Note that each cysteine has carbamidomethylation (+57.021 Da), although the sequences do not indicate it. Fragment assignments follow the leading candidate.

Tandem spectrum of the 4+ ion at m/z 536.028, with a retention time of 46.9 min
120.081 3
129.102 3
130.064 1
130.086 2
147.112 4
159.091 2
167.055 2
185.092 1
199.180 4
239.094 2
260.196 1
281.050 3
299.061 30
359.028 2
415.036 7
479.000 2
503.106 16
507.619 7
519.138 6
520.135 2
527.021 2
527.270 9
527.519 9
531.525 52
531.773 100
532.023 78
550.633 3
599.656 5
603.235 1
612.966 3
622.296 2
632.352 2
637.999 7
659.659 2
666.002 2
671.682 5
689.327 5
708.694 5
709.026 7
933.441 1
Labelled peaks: 531.77 precursor-17^4, 532.02 precursor-17^4 isotope, 531.53 precursor-18^4, 638.00 y14^3, 507.62 y11^3, 671.68 y15^3, 599.66 y13^3, 147.11 y1, 550.63 y12^3, 129.10 y1-18, 120.08 imm(F), 159.09 imm(W), 130.09 y1-17, 632.35 y4, 260.20 y2, 603.24 b5-18
Plausible peptides:
#1 QTDFEHRIPKEQWWLK | confident
Calculated mass: 2140.0854 Da; Share of listed intensity explained: 69%; Observed mass: 2140.083 Da; Order not shown by the fragments: H6-Q12

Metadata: The sample derives from Homo sapiens. How were the ions fragmented? By HCD.